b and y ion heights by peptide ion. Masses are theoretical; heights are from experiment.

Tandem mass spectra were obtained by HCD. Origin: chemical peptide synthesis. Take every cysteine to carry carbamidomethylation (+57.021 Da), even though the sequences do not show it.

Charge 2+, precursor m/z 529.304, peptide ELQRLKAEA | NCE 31
219.098 14 y2
243.134 11 b2
290.135 20 y3
408.240 7 y7^2
420.259 47 b7^2
464.782 33 y8^2
484.780 100 b8^2
527.294 18 b4
531.314 7 y5
640.378 22 b5
768.473 84 b6
815.473 38 y7
839.510 39 b7

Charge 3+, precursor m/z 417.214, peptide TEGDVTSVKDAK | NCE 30
147.113 21 y1
218.150 100 y2
231.098 51 b2
288.119 3 b3
324.190 7 y6^2
333.177 18 y3
374.714 23 y7^2
403.146 5 b4
424.248 21 y8^2
461.272 25 y4
481.761 7 y9^2
502.214 2 b5
510.272 56 y10^2
560.340 17 y5
574.793 14 y11^2
647.372 60 y6
748.420 78 y7
847.488 9 y8
962.515 2 y9
1019.537 2 y10

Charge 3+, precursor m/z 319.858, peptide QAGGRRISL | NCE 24
132.102 5 y1
219.134 5 y2
351.224 5 y6^2
379.735 100 y7^2
413.736 6 b8^2
415.254 54 y8^2

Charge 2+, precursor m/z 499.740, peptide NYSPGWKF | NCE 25
166.086 22 y1
278.114 61 b2
294.181 12 y2
317.671 15 y5^2
361.187 4 y6^2
365.146 19 b3
442.719 3 y7^2
480.261 4 y3
537.282 7 y4
634.335 80 y5
705.299 3 b6
721.367 100 y6
884.430 6 y7

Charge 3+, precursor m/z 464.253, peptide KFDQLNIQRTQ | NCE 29
147.076 9 y1
248.124 5 y2
260.132 2 b4^2
266.646 2 y4^2
276.171 4 b2
316.674 3 b5^2
323.188 8 y5^2
373.695 3 b6^2
404.225 44 y3
430.237 2 b7^2
519.256 44 b4
532.284 100 y4
572.317 3 b9^2
622.841 2 b10^2
632.340 23 b5
645.368 45 y5
746.383 24 b6
759.411 24 y6
859.467 4 b7

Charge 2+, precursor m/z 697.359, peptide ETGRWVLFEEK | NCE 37
147.113 90 y1
231.098 9 b2
276.155 62 y2
365.188 5 b6^2
405.198 19 y3
421.730 5 b7^2
444.220 39 b4
495.264 3 b8^2
552.266 29 y4
582.314 3 y9^2
630.299 24 b5
632.838 6 y10^2
665.350 18 y5
729.368 63 b6
764.419 6 y6
842.452 100 b7
950.498 5 y7
989.520 61 b8
1118.563 65 b9
1163.621 4 y9
1247.605 20 b10
1264.668 5 y10

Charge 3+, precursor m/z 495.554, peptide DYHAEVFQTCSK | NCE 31
147.113 11 y1
234.145 21 y2
248.115 1 y4^2
308.622 4 b5^2
312.145 2 y5^2
358.156 1 b6^2
385.679 3 y6^2
394.175 20 y3
416.156 30 b3
487.194 27 b4
495.223 83 y4
616.236 100 b5
623.282 34 y5
715.305 70 b6
770.350 12 y6
862.373 8 b7

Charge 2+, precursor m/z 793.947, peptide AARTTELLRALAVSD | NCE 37
143.081 44 b2
221.077 100 y2
299.183 67 b3
506.799 56 b9^2
542.317 11 b10^2
598.859 33 b11^2
630.321 67 b6
634.378 56 b12^2
683.912 44 b13^2
722.910 22 y13^2
727.428 56 b14^2
731.405 22 y7
743.405 67 b7
844.489 22 y8
856.489 44 b8
957.573 44 y9
1086.615 22 y10
1187.663 44 y11
1288.711 67 y12

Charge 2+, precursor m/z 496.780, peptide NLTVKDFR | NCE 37
175.119 9 y1
228.134 12 b2
283.158 2 y4^2
322.187 100 y2
329.182 4 b3
332.692 2 y5^2
383.216 6 y6^2
437.214 9 y3
439.758 2 y7^2
565.309 14 y4
664.378 12 y5
671.372 1 b6
765.425 26 y6

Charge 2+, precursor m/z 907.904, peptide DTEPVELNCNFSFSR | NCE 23
175.119 10 y1
217.082 4 b2
262.151 7 y2
346.124 5 b3
409.219 4 y3
496.251 6 y4
542.246 5 b5
643.320 3 y5
671.288 6 b6
735.346 100 y12^2
757.363 5 y6
784.372 8 b7
799.867 7 y13^2
898.415 2 b8
917.393 10 y7
1031.436 29 y8
1144.520 15 y9
1273.563 21 y10
1319.557 3 b11
1372.631 3 y11
1469.684 17 y12

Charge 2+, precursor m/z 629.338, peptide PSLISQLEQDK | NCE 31
147.113 14 y1
185.092 42 b2
262.140 9 y2
298.176 57 b3
390.198 13 y3
411.260 14 b4
480.753 2 y8^2
498.292 3 b5
519.241 16 y4
537.295 6 y9^2
626.351 3 b6
632.325 19 y5
739.435 4 b7
760.384 12 y6
847.416 100 y7
960.500 56 y8
996.536 2 b9
1073.584 39 y9
1111.563 3 b10
1160.616 39 y10

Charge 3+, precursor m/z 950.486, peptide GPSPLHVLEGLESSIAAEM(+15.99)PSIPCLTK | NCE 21
147.113 3 y1
248.160 7 y2
361.245 2 y3
458.252 4 y8^2
521.275 2 y4
531.770 8 y9^2
596.291 4 y10^2
615.330 2 b12^2
618.328 100 y5
631.810 5 y11^2
658.846 2 b13^2
667.328 6 y12^2
688.378 2 b7
702.362 6 b14^2
723.870 3 y13^2
731.412 3 y6
758.904 8 b15^2
767.386 1 y14^2
794.422 20 b16^2
801.462 1 b8
810.902 2 y15^2
818.444 2 y7
829.941 16 b17^2
894.462 25 b18^2
915.497 73 y8
930.504 3 b9
960.476 1 y18^2
967.980 47 b19^2
1016.506 2 b20^2
1060.022 4 b21^2
1062.532 18 y9
1081.540 1 y20^2
1100.610 2 b11
1116.564 40 b22^2
1191.575 15 y10
1229.652 2 b12
1245.106 1 b24^2
1262.612 14 y11
1301.648 3 b25^2
1316.684 2 b13
1333.649 13 y12
1352.172 3 b26^2
1403.717 1 b14
1446.733 1 y13
1516.801 4 b15
1587.838 4 b16
1658.875 2 b17
1787.917 2 b18

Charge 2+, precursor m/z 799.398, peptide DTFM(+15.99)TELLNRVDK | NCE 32
147.113 28 y1
217.082 18 b2
262.140 26 y2
364.150 29 b3
511.186 17 b4
517.309 9 y4
544.309 6 y9^2
612.233 8 b5
617.827 37 y10^2
631.352 55 y5
691.361 35 y11^2
741.276 8 b6
744.436 78 y6
857.520 68 y7
986.563 55 y8
1087.611 100 y9
1234.646 22 y10
1336.657 6 b11